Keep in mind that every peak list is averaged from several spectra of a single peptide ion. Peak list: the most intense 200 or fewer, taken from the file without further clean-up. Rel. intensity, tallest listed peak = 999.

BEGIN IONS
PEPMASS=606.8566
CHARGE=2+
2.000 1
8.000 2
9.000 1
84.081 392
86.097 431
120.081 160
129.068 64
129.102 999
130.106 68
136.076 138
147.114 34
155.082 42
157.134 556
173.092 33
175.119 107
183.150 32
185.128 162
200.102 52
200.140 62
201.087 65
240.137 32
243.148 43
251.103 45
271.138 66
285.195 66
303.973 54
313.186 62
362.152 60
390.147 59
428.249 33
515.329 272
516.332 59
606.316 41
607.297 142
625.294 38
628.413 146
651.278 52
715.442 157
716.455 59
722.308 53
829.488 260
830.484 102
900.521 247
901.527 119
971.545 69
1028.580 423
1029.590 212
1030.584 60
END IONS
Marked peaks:
86.097 → L/I immonium
129.068 → int(GA)
157.134 → a2
175.119 → y1
185.128 → b2
200.102 → int(GAA)
285.195 → a4
313.186 → b4
515.329 → y5
516.332 → y5 M+1
628.413 → y6
715.442 → y7
716.455 → y7 M+1
829.488 → y8
830.484 → y8 M+1
900.521 → y9
901.527 → y9 M+1
1028.580 → y11
1029.590 → y11 M+1
1030.584 → y11 M+2
Rank 1: AIGAANSLGAIVR (99%)
Modifications: none
Theoretical neutral mass: 1211.6986 Da
Source protein: NAD(P) transhydrogenase subunit alpha (pntA, P07001)
Protein positions: 180-192
Taxon: Escherichia coli

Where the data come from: Source species: Escherichia coli. Spectra were acquired by HCD fragmentation.